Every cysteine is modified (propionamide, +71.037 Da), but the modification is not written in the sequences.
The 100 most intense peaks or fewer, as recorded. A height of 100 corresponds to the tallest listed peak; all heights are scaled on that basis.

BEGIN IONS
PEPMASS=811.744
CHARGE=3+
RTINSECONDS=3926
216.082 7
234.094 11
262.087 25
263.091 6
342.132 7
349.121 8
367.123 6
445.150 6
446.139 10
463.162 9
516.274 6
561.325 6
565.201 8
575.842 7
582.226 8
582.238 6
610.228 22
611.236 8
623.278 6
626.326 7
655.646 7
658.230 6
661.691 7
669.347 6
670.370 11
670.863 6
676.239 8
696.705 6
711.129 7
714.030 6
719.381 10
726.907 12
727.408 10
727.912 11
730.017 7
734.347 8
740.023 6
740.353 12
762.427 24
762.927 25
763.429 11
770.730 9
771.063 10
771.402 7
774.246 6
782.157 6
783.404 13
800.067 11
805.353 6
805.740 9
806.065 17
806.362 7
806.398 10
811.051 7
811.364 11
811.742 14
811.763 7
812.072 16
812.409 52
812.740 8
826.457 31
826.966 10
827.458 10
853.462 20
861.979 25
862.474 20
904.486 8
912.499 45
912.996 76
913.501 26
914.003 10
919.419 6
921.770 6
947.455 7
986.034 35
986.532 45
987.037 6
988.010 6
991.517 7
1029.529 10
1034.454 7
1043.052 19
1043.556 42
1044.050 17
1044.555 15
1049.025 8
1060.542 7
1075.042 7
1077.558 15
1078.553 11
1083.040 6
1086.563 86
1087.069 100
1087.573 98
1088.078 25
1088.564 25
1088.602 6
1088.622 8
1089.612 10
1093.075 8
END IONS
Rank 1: SCSNFTAQALNHGTETEVLLVK 99%
Modified residues: only the fixed ones
Theoretical neutral mass: 2432.2006 Da
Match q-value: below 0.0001
Species: Homo sapiens
Order not fixed by the main ion series: S1-C2, N11-H12, G13-K22
Matched peaks:
m/z 1087.069: y20++ 13C
m/z 1087.573: y20++ 13C2
m/z 1086.563: y20++
m/z 912.996: y17++ 13C
m/z 912.499: y17++
m/z 986.532: y18++ 13C
m/z 1043.556: y19++ 13C
m/z 986.034: y18++
m/z 826.457: y15++
m/z 913.501: y17++ 13C2
m/z 762.927: y14++ 13C
m/z 861.979: y16++
m/z 262.087: b2+
m/z 1088.078: y20++ 13C3
m/z 762.427: y14++
m/z 610.228: b5+
m/z 853.462: y16-NH3++
m/z 862.474: y16++ 13C
m/z 1043.052: y19++
m/z 1044.050: y19++ 13C2
m/z 806.065: p-NH3+++
m/z 812.072: p+++ 13C
m/z 1077.558: y20-H2O++
m/z 1044.555: y19++ 13C3
m/z 811.742: p+++
m/z 726.907: y13++
m/z 763.429: y14++ 13C2
m/z 727.912: y13++ 13C2
m/z 234.094: a2+
m/z 670.370: y12++
m/z 727.408: y13++ 13C
m/z 806.398: p-NH3+++ 13C
m/z 446.139: b4-NH3+
m/z 914.003: y17++ 13C3
m/z 463.162: b4+
m/z 805.740: p-H2O+++
m/z 1088.622: y10+
m/z 611.236: b5+ 13C
m/z 349.121: b3+
m/z 445.150: b4-H2O+
m/z 987.037: y18++ 13C2
m/z 582.238: a5+
m/z 263.091: b2+ 13C

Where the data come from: In terms of species, the sample is from Homo sapiens. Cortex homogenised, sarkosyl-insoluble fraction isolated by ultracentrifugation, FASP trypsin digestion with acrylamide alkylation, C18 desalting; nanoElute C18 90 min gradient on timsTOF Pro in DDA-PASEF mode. Sample details: material: cerebral cortex; clinical group: Alzheimer disease; extract: sarkosyl-insoluble fraction. For digestion, trypsin was used. The instrument in this experiment was timsTOF Pro.